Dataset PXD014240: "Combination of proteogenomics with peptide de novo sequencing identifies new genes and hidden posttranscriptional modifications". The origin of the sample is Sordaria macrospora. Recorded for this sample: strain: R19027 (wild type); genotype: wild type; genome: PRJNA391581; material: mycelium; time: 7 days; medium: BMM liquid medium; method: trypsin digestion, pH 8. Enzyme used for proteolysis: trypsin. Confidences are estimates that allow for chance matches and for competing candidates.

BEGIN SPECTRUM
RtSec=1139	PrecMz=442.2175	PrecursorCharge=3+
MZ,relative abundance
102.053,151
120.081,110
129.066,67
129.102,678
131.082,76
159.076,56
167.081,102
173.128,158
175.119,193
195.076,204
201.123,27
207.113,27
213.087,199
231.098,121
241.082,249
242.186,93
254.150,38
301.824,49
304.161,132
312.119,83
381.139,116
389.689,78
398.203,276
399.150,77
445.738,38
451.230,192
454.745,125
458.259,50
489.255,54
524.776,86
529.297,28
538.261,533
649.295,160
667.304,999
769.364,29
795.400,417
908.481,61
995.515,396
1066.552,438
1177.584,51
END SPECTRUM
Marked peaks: 667.304 = y5 | 538.261 = y4 | 1066.552 = y9 | 795.400 = y6 | 995.515 = y8 | 398.203 = y6++ | 241.082 = b2-H2O | 175.119 = y1 | 451.230 = y3 | 649.295 = y5-H2O | 173.128 = internal SL-CO | 102.053 = a1 | 304.161 = y2 | 454.745 = y7++ | 231.098 = a2 | 120.081 = immonium F | 242.186 = internal LK | 524.776 = y9-H2O++ | 312.119 = b3-H2O | 389.689 = y6-NH3++ | 399.150 = b4-H2O | 131.082 = internal AS-CO | 908.481 = y7 | 159.076 = internal AS | 489.255 = y8-H2O++ | 1177.584 = y10-H2O | 458.259 = internal SLKE | 445.738 = y7-H2O++ | 201.123 = internal SL
Candidate sequences: {"EEASLKESFER": "99%"}
Mods: none | Elemental formula: C56H89N15O22 | Precursor mass error: +0.0 ppm | Explained intensity: 78% | Bond coverage: 9 of 10 | Source protein: Pyruvate carboxylase (SMACR_05967, A0A8S8ZUM7) | Taxon: Sordaria macrospora | Residues the ladder does not order: none